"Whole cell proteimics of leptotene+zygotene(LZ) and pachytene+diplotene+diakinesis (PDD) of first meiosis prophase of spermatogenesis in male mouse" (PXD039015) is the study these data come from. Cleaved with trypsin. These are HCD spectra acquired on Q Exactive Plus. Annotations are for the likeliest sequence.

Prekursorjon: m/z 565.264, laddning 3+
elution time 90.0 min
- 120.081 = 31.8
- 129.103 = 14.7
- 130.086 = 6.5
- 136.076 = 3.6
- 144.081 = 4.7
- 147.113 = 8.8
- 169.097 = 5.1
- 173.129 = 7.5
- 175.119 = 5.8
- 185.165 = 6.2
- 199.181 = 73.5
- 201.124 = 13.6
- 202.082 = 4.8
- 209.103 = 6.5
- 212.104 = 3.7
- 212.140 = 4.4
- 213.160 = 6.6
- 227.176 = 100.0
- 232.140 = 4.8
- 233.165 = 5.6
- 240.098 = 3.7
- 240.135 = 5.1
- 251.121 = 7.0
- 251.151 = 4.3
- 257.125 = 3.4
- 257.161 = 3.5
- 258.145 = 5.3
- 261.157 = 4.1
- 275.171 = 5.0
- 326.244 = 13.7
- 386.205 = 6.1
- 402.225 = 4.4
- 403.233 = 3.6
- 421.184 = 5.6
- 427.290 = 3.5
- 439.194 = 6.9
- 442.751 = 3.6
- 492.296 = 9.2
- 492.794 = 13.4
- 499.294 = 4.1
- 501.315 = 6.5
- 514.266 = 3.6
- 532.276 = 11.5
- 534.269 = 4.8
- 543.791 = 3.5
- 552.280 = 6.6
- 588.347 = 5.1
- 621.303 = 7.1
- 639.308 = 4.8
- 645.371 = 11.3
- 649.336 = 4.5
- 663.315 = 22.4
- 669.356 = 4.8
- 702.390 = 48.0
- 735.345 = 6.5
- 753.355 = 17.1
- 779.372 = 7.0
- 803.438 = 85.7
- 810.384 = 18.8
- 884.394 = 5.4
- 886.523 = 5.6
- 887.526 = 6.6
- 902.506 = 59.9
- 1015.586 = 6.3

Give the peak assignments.
* 120.081 = immonium F
* 129.103 = y1-H2O
* 130.086 = y1-NH3
* 147.113 = y1
* 209.103 = b2
* 257.161 = y2-H2O
* 258.145 = y2-NH3
* 275.171 = y2
* 386.205 = y3-NH3
* 403.233 = y3
* 421.184 = b4-H2O
* 439.194 = b4
* 514.266 = y4-H2O
* 532.276 = y4
* 534.269 = b5-H2O
* 552.280 = b5
* 621.303 = b6-H2O
* 639.308 = b6
* 663.315 = y5
* 735.345 = b7-H2O
* 753.355 = b7
* 810.384 = y6
* 884.394 = b8

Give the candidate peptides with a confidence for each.
HAETLSNMFMEQQK (0.99)
Another precursor seems to contribute: ILVTGGSGLVGR, 2+, precursor 564.84. Ions: y1 175.119, b2 227.176, y2 232.140, b3 326.244, b4 427.290, y5 501.315, y6 588.347, y7 645.371, y8 702.390, y9 803.438, y10 902.506, y11 1015.586